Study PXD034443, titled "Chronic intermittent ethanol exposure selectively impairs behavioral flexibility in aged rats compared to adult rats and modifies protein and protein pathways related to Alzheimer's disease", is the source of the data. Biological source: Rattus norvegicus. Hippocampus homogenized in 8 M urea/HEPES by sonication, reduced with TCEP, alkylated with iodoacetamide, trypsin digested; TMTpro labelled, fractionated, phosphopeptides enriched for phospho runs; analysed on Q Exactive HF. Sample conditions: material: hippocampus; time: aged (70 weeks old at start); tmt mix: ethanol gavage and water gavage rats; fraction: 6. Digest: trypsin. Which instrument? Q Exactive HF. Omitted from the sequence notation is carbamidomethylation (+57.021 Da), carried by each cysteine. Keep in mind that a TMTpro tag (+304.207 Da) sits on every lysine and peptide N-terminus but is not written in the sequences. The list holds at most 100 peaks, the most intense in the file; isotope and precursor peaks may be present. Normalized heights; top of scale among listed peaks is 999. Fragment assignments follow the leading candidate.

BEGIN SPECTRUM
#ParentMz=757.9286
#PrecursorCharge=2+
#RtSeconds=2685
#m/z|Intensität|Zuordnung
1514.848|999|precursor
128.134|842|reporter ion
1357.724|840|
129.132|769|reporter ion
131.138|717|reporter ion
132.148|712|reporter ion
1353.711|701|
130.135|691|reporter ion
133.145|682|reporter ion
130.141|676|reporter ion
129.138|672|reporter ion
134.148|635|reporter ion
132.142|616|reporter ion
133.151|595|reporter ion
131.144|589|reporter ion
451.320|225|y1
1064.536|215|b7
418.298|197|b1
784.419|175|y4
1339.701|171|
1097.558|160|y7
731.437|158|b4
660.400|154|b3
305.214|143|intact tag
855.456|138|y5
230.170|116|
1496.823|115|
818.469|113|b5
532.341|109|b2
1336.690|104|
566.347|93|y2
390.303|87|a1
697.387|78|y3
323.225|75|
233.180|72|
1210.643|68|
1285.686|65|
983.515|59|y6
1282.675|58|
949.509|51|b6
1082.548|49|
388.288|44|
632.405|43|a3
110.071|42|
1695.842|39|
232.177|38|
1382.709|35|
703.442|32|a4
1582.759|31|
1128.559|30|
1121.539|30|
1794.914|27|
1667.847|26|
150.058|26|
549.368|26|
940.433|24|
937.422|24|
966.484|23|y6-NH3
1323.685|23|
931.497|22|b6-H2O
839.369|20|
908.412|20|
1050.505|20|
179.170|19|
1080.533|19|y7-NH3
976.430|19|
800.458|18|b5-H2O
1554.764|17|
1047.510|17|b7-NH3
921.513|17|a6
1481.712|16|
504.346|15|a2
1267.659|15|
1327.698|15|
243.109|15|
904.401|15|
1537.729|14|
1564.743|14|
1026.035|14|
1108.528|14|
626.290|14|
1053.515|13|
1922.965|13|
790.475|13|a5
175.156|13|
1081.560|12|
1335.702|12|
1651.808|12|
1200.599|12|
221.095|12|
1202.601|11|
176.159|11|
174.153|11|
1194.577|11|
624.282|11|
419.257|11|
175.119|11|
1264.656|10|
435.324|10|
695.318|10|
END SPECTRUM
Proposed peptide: LNQASMDK 0.99
Cleavages seen: 7 of 7
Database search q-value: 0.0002
Residues whose order the peaks leave open: none